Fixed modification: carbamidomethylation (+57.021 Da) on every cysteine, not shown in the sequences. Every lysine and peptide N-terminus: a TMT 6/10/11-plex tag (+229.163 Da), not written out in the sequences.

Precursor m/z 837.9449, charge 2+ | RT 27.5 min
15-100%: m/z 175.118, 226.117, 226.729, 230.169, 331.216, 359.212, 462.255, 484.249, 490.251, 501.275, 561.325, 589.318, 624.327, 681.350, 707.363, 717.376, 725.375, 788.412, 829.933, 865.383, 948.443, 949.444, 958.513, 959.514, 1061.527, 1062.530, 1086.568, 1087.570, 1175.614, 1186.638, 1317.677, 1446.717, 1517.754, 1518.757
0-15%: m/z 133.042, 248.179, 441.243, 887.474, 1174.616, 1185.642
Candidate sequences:
* EMVQACLLPGATR, 0.99
PTMs: only the fixed ones; Theoretical neutral mass: 1673.8796 Da; Error: -2.6 ppm; Bond coverage: 9 of 12; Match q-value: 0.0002; Protein match: Small ribosomal subunit protein uS14c (rps14, P56804); Location: 85-97; Organism: Arabidopsis thaliana; Measured neutral mass: 1673.875 Da
Identified fragments:
mz,ion
133.042,immonium C(cam)
175.118,y1
226.117,int PGA
230.169,tag ion
331.216,a1
359.212,b1
462.255,a2
484.249,y5-NH3
490.251,b2
501.275,y5
561.325,a3
589.318,b3
717.376,b4
788.412,b5
887.474,y8
948.443,b6
958.513,y9
1061.527,b7
1086.568,y10
1174.616,b8
1185.642,y11

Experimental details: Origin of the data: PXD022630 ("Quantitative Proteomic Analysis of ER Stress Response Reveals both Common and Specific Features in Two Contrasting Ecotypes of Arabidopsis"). The sample was sourced from Arabidopsis thaliana. Experimental condition: material: whole seedlings. Digestion: trypsin. The instrument was Q Exactive, and the fragmentation method was HCD.